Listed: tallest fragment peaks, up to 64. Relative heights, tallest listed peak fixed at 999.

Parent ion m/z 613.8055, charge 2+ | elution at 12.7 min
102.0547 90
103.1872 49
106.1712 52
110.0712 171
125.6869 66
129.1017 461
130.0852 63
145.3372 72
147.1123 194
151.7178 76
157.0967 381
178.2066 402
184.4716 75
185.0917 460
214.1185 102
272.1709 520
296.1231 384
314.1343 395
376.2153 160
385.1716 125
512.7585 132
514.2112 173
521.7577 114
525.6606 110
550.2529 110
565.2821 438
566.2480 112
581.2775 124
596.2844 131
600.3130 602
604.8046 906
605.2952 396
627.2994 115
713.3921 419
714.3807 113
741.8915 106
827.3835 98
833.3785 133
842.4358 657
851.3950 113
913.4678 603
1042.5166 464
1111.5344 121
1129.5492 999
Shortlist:
1. PSEAEISHTQK (confidence 99%)
Molecular formula: C51H83N15O20
Calculated mass: 1225.5939 Da
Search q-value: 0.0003
Observed mass: 1225.596 Da
Residues the ladder does not order: S7-H8, T9-Q10
Peak labels:
m/z 147.1123: y1
m/z 376.2153: y3
m/z 600.3130: y5
m/z 713.3921: y6
m/z 842.4358: y7
m/z 913.4678: y8
m/z 1042.5166: y9
m/z 521.7577: y9 2+
m/z 1129.5492: y10
m/z 565.2821: y10 2+
m/z 185.0917: b2
m/z 314.1343: b3
m/z 385.1716: b4
m/z 514.2112: b5
m/z 627.2994: b6
m/z 851.3950: b8
m/z 129.1017: y1-H2O
m/z 130.0852: y1-NH3
m/z 512.7585: y9-H2O 2+
m/z 1111.5344: y10-H2O
m/z 296.1231: b3-H2O
m/z 833.3785: b8-H2O
m/z 157.0967: a2
m/z 604.8046: precursor-H2O 2+
m/z 605.2952: precursor-NH3 2+
m/z 102.0547: imm. E
m/z 110.0712: imm. H

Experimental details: Experimental condition: run type: standard; material: synthetic tryptic peptide pool. Data were collected with HCD fragmentation on Orbitrap Fusion ETD. Source: synthetic peptides.